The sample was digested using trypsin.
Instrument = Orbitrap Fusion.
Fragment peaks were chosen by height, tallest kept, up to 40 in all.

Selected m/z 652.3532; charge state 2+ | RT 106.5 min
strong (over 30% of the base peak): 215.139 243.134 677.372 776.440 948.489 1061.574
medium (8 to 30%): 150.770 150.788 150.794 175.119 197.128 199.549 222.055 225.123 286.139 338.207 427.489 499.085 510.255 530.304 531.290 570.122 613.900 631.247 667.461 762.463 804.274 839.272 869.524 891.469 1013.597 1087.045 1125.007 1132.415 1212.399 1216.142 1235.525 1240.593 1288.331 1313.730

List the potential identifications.
ELIGDVFNQLR, probability 0.99

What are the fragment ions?
175.12 is y1 | 215.14 is a2 | 225.12 is b2-H2O | 243.13 is b2 | 286.14 is internal IGD | 338.21 is b3-H2O | 510.26 is b5-H2O | 530.30 is y4 | 531.29 is y9 2+ | 677.37 is y5 | 776.44 is y6 | 891.47 is y7 | 948.49 is y8 | 1061.57 is y9

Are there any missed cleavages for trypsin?
The peptide contains none.

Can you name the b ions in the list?
b2.

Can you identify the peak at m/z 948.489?
m/z 948.489, ion y8, the last 8 residues (GDVFNQLR), charge 1+.

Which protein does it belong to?
5'-nucleotidase (CHLRE_13g573150v5, A0A2K3CZW1), residues 523 to 533.